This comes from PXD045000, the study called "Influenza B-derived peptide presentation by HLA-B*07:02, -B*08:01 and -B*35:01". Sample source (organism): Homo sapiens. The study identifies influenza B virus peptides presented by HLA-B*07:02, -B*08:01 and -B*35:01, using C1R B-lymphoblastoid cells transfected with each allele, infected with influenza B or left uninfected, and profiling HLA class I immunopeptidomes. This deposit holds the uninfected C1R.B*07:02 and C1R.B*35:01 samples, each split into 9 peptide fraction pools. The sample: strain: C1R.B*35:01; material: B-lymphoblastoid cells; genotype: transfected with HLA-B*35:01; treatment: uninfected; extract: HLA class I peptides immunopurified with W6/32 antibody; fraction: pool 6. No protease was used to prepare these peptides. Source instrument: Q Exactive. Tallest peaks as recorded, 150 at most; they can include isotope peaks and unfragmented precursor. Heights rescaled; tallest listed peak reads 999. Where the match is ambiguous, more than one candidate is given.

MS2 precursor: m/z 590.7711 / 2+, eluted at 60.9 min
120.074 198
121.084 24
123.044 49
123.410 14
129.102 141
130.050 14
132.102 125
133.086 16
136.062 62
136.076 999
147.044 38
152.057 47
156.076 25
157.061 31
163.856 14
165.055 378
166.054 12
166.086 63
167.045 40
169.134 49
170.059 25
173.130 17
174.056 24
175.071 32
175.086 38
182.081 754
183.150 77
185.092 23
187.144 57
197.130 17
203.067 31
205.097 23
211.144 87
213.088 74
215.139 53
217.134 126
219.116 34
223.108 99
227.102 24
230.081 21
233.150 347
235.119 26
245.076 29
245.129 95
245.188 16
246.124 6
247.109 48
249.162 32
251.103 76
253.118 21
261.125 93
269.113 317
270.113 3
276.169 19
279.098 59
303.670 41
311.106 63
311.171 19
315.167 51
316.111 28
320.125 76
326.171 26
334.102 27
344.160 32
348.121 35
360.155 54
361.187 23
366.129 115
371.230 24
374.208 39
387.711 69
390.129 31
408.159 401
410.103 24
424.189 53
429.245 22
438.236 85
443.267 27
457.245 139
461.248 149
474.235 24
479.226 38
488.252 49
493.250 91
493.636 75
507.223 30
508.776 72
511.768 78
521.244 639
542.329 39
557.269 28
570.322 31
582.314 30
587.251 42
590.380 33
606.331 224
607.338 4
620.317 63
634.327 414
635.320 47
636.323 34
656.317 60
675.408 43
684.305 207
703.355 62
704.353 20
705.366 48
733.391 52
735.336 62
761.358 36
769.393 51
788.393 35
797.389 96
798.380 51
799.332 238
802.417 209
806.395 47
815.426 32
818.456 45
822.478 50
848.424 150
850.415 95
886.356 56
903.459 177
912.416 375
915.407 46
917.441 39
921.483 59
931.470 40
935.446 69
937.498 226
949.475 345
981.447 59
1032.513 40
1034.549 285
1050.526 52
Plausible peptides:
* IPYM(ox)IYDSY (0.99)
Mods: oxidation on M4; Theoretical neutral mass: 1179.5158 Da; Precursor error: +10.0 ppm; Matched intensity: 46%; Bond coverage: 7 of 8; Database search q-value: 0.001; Protein match: TLC domain-containing protein 3A (TLCD3A, Q8TBR7); Location: 81-89; Species: Homo sapiens; Precursor neutral mass: 1179.528 Da; Residues whose order the peaks leave open: I1-P2
Peaks accounted for: 136.076 is immonium Y, 182.081 is y1, 183.150 is a2, 211.144 is b2, 251.103 is y2-H2O, 269.113 is y2, 366.129 is y3-H2O, 374.208 is b3, 408.159 is internal PYM(ox), 424.189 is internal YM(ox)I, 457.245 is b4-CH4SO, 493.250 is a4, 521.244 is b4, 587.251 is internal YM(ox)IY, 606.331 is a5, 607.338 is a5 M+1, 634.327 is b5, 684.305 is internal PYM(ox)IY, 733.391 is b6-CH4SO, 769.393 is a6, 797.389 is b6, 799.332 is internal PYM(ox)IYD, 848.424 is b7-CH4SO, 912.416 is b7, 935.446 is b8-CH4SO, 981.447 is b8-H2O
Probable second peptide in the scan: FPDFKSAGVTL/2 at m/z 591.32, with 132.102 is y1, 233.150 is y2, 245.129 is b2, 360.155 is b3, 507.223 is b4, 635.320 is b5, 675.408 is y7, 822.478 is y8, 850.415 is b8, 937.498 is y9, 949.475 is b9, 1034.549 is y10, 1050.526 is b10